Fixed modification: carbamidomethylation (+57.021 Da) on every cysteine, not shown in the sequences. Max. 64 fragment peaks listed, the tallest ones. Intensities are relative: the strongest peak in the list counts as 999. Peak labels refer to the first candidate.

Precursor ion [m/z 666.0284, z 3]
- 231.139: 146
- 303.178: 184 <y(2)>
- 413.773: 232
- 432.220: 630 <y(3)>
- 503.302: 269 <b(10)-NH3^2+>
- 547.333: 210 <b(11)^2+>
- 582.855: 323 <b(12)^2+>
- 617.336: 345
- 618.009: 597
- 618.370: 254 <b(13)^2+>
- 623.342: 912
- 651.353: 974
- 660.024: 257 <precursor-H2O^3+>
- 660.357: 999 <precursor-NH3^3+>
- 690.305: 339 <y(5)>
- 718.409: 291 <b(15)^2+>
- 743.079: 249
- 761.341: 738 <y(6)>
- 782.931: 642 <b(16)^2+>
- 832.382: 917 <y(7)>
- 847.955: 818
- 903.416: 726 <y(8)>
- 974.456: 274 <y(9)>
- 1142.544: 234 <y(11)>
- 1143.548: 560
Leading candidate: AKRRAVATPAAAAAEEERQ
Probability: 0.99
Mods: none
Chemical formula: C82H142N30O28
Error: +1.2 ppm
Species: Mus musculus
Order taken from the database: A1-T8, P9-A10, R18-Q19

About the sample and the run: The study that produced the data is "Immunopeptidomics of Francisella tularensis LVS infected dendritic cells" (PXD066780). Enzyme field: none; sample not digested. The instrument in this experiment was Q Exactive.